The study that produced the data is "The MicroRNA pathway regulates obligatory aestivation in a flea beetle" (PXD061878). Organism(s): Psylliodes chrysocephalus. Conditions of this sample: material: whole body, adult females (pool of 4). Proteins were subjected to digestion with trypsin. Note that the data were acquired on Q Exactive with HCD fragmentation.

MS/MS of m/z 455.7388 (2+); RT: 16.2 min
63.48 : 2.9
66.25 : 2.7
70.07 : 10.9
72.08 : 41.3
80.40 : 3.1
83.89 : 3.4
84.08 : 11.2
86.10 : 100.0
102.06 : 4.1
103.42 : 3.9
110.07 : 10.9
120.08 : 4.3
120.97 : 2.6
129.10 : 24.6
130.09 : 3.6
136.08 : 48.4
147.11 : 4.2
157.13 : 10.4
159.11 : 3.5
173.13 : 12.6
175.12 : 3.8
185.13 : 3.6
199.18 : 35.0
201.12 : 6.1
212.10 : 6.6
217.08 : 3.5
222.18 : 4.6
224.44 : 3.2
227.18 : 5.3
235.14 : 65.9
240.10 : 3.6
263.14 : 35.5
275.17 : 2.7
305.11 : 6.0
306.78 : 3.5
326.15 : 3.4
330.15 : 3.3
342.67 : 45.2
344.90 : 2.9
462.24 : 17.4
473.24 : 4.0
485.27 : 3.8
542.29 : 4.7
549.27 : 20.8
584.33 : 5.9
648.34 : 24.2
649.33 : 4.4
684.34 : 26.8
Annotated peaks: immonium P = 70.07; immonium V = 72.08; immonium K-NH3 = 84.08; y1-H2O = 129.10; y1-NH3 = 130.09; immonium Y = 136.08; y1 = 147.11; y2-NH3 = 201.12; a2 = 235.14; b2 = 263.14; y4 = 462.24; y5 = 549.27; y6 = 648.34
Match: VYVSPM(ox)AK
Certainty: 0.95
Alternatives: none close
Formula: C41H67N9O12S
Theoretical neutral mass: 909.4630 Da
Mass error: +0.1 ppm
Matched intensity: 47%
Bond coverage: 4 of 7
From protein: dihydrolipoyllysine-residue acetyltransferase (PSYICH_LOCUS13433, A0A9P0D801)
Species: Psylliodes chrysocephalus
Observed mass: 909.463 Da
Order taken from the database: V1-Y2, P5-A7